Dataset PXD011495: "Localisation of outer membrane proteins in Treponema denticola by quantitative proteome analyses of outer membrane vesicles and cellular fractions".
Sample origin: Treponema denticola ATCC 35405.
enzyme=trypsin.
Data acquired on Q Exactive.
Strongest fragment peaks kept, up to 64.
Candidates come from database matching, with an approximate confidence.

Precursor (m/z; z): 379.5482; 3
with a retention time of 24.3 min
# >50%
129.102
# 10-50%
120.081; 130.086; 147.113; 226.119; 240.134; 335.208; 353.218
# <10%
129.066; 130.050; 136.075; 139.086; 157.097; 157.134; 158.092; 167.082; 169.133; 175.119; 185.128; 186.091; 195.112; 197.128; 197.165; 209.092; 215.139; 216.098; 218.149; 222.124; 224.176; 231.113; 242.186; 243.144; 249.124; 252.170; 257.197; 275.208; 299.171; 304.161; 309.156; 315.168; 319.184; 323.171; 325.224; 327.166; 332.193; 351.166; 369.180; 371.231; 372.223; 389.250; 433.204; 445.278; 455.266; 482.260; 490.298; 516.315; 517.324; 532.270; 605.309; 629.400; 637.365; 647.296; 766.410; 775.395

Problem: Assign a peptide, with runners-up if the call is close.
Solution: EKIEFTNKK (confidence 99%)

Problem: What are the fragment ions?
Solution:
* 120.08 = Imm-F
* 129.10 = y1-H2O
* 130.09 = y1-NH3
* 147.11 = y1
* 240.13 = b2-H2O
* 257.20 = y2-H2O
* 275.21 = y2
* 315.17 = b5-H2O++
* 319.18 = y5++
* 353.22 = b3-H2O
* 371.23 = b3
* 372.22 = y3-NH3
* 389.25 = y3
* 482.26 = b4-H2O
* 490.30 = y4
* 637.37 = y5
* 766.41 = y6

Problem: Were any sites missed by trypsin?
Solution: Yes, 2; the enzyme did not cut after K2 and K8.

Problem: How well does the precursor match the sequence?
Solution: The theoretical value, m/z 379.5485, yields a relative error of -0.8 ppm.